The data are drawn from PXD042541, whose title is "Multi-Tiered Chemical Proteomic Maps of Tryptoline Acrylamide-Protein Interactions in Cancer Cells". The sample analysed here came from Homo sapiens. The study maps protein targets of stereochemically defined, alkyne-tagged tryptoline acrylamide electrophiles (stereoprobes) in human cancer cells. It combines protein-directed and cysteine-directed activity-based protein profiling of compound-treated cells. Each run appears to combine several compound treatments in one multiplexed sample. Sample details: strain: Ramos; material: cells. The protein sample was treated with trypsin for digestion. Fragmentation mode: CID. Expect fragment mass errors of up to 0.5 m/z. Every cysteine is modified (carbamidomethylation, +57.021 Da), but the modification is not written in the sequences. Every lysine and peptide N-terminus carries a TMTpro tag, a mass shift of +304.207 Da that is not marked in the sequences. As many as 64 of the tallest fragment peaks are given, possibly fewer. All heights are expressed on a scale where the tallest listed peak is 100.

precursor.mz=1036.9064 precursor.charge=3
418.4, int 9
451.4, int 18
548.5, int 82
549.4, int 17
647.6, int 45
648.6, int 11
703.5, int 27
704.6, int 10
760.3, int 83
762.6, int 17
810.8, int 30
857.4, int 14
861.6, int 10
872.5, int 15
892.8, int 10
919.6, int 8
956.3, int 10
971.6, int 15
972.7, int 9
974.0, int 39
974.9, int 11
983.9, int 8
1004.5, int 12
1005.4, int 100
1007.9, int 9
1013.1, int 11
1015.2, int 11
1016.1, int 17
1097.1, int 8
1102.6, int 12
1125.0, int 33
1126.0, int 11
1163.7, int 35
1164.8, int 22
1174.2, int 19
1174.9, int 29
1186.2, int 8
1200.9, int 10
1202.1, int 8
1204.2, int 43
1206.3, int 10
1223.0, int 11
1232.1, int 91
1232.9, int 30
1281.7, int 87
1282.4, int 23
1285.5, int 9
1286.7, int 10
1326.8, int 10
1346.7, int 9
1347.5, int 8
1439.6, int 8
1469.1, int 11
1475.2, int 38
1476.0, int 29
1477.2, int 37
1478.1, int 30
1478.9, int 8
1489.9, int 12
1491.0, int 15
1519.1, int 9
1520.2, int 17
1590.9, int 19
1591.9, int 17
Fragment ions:
- b1, 418.4
- y1, 451.4
- y2, 548.5
- y2 isotope, 549.4
- y3, 647.6
- y3 isotope, 648.6
- b4, 703.5
- b4 isotope, 704.6
- y8^2, 760.3
- y4, 762.6
- y9^2, 810.8
- y5, 861.6
- b6, 919.6
- y11^2, 974.0
- b14^2, 1125.0
- b8, 1163.7
- b8 isotope, 1164.8
- b15^2, 1174.2
- b16^2, 1232.1
- b17^2, 1281.7
- b9, 1326.8
- y18^2, 1346.7
- b10, 1489.9
- y8, 1519.1
- b11, 1590.9
- b11 isotope, 1591.9
Candidates, best first: {"LGLDSEEDYYTPQKVDVPK": "99%"}
Modifications: only the fixed ones
Molecular formula: C122[13C]21H225N25[15N]6O44
Monoisotopic mass: 3107.6848 Da
Error: +4.0 ppm
Share of listed intensity explained: 53%
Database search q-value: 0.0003
Source protein: Serine/threonine-protein kinase Nek9 (NEK9, Q8TD19)
Taxon: Homo sapiens
Neutral mass: 3107.697 Da
Order not fixed by the main ion series: G2-D4, S5-E6, E7-D8, P12-K14